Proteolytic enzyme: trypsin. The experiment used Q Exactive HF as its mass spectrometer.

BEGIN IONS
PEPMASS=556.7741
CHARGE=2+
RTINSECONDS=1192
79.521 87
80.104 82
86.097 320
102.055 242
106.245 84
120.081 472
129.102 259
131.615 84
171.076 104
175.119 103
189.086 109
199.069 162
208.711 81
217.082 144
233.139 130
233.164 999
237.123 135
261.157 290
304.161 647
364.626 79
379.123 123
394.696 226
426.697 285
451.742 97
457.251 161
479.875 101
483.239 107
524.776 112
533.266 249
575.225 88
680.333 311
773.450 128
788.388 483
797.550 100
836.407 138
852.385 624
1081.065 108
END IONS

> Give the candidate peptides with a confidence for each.
FISAM[+15.9949]KDER
P(correct): 0.99

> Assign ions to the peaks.
a2 233.164 | y2 304.161 | y7 852.385 | y7-CH4SO 788.388 | immonium F 120.081 | immonium L/I 86.097 | b2 261.157 | y7++ 426.697 | immonium E 102.055 | y7-CH4SO++ 394.696 | precursor-CH4SO++ 524.776 | y8++ 483.239 | y1 175.119

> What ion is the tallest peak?
The peak at m/z 233.164 is assigned to a2, which represents the first 2 residues (FI), charge 1+, minus CO.